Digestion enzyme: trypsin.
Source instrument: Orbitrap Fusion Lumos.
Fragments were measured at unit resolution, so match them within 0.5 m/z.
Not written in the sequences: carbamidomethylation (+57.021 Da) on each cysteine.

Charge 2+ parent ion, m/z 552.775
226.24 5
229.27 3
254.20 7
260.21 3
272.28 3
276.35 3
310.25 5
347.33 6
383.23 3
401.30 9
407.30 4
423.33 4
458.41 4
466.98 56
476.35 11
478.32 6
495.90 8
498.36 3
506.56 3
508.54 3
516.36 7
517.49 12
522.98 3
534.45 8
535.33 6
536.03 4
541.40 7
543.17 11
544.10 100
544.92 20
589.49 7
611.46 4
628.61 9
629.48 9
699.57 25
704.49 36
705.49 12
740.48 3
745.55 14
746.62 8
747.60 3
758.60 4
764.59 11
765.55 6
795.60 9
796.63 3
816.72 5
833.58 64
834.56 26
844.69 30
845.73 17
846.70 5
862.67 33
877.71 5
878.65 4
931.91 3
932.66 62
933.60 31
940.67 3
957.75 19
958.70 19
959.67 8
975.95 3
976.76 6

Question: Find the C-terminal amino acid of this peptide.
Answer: Lysine, symbol K.

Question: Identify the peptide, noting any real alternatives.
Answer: ATVEDIEAEK
Confidence in the match: 0.99
Alternative assignments: -

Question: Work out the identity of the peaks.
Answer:
254.20  b3-18
272.28  b3
276.35  y2
347.33  y3
401.30  b4
458.41  y4-18
466.98  y8^2
476.35  y4
498.36  b5-18
516.36  b5
517.49  y9^2
544.10  p-18^2
589.49  y5
611.46  b6-18
629.48  b6
704.49  y6
705.49  y6+i
740.48  b7-18
758.60  b7
833.58  y7
834.56  y7+i
932.66  y8
933.60  y8+i

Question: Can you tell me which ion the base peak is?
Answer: The peak at m/z 544.10 is p-18^2: the whole peptide after loss of water.

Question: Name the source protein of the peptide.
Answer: Ribosome-recycling factor, chloroplastic (SELMODRAFT_124362, D8R2J3), residues 4 to 13.